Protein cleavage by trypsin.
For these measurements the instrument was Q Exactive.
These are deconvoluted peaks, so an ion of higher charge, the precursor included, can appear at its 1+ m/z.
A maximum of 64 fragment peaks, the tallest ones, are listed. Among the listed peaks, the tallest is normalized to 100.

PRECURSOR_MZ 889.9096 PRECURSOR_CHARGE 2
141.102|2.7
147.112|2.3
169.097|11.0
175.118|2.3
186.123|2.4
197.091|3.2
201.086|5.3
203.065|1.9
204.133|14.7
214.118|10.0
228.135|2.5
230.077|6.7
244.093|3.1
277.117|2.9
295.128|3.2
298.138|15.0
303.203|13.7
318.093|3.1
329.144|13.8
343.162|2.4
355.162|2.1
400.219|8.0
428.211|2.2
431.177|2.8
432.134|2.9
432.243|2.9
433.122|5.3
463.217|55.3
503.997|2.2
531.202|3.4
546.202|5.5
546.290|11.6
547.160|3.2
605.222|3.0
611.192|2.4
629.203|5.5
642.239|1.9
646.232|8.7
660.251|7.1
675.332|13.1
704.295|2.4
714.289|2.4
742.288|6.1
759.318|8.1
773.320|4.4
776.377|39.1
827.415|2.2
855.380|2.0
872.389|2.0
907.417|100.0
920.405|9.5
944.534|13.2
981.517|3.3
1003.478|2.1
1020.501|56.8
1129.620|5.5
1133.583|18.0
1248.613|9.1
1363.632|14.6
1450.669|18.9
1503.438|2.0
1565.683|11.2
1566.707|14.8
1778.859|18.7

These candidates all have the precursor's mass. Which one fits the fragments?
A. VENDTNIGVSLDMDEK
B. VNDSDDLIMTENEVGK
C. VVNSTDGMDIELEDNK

Candidate B: VNDSDDLIMTENEVGK. b and y ions with a match: 2 for A, 20 for B and 2 for C.

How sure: 99%
Peak labels: 147.112: y1; 186.123: a2; 197.091: b2-NH3; 203.065: internal DS; 204.133: y2; 214.118: b2; 230.077: internal ND; 244.093: internal EN; 303.203: y3; 318.093: internal DSD; 329.144: b3; 343.162: internal NEV; 431.177: internal SDDL; 432.134: internal NDSD; 432.243: y4; 433.122: internal DSDD; 531.202: b5; 546.290: y5; 629.203: b6-NH3; 646.232: b6; 675.332: y6; 742.288: b7-NH3; 759.318: b7; 776.377: y7; 855.380: b8-NH3; 872.389: b8; 907.417: y8; 1003.478: y9-NH3; 1020.501: y9; 1133.583: y10; 1248.613: y11; 1363.632: y12; 1450.669: y13; 1565.683: y14